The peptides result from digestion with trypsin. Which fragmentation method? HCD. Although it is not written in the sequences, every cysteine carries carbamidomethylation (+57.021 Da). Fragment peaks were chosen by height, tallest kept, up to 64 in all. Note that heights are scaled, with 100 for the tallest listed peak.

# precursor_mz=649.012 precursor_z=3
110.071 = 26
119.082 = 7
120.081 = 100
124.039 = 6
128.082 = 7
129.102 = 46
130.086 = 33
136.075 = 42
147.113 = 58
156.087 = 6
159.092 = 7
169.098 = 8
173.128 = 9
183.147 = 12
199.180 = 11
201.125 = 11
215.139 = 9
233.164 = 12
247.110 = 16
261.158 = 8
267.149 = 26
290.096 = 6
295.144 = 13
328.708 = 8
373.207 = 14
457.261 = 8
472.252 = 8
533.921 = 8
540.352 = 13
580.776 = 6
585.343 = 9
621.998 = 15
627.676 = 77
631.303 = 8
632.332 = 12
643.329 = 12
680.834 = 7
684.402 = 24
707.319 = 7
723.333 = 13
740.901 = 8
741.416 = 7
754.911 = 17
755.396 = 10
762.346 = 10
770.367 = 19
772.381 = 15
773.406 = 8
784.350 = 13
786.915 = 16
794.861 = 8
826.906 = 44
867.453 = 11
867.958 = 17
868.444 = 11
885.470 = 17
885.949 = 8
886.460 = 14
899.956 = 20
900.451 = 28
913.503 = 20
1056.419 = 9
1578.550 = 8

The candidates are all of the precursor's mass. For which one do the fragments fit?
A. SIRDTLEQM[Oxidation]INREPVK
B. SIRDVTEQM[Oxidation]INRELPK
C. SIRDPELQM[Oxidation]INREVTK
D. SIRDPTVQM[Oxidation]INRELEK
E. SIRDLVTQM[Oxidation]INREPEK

Final answer: E, SIRDLVTQM[Oxidation]INREPEK. Counting the matched b and y ions gives 4 for A, 4 for B, 4 for C, 4 for D and 13 for E.

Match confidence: high
Ions assigned: 147.113 [y1] | 373.207 [y3] | 772.381 [y6] | 885.470 [y7] | 631.303 [y10^2+] | 201.125 [b2] | 472.252 [b4] | 585.343 [b5] | 684.402 [b6] | 913.503 [b8] | 457.261 [b8^2+] | 786.915 [b13^2+] | 899.956 [b15^2+] | 129.102 [y1-H2O] | 130.086 [y1-NH3] | 867.453 [y7-H2O] | 868.444 [y7-NH3] | 173.128 [a2] | 627.676 [precursor-CH4SO^3+] | 643.329 [precursor-NH3^3+] | 900.451 [b15^2+ M+1]